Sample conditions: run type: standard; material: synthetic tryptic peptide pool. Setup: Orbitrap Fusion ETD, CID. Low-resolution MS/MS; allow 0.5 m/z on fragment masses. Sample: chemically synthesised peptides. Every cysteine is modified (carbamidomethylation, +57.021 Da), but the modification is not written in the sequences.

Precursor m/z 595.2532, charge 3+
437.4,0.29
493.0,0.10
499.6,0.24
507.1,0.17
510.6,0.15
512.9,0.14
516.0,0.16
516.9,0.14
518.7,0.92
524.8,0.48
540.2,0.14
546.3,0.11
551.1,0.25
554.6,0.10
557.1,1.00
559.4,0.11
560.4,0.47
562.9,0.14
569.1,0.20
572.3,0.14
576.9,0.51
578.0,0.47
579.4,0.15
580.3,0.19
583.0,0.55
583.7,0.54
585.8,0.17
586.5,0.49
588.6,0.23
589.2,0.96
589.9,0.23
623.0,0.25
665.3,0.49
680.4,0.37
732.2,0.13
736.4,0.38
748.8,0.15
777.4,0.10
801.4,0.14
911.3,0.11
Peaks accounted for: 437.4 y9++, 524.8 b9++, 540.2 b5, 557.1 y16+++, 560.4 b10++, 589.2 parent-H2O+++, 623.0 y12++, 665.3 y7, 680.4 y13++, 732.2 b14++, 736.4 y8, 748.8 y14++, 911.3 b8
Suggested sequence: DGN[Deamidated]HDNQEHASGISSSK
P(correct): 0.90
Precursor error: -1.5 ppm
Explained intensity: 43%
Backbone bonds with an ion: 8 of 16
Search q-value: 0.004
Neutral mass: 1782.738 Da
Order not shown by the fragments: G2-N3, N6-E8, S11-S14, S15-K17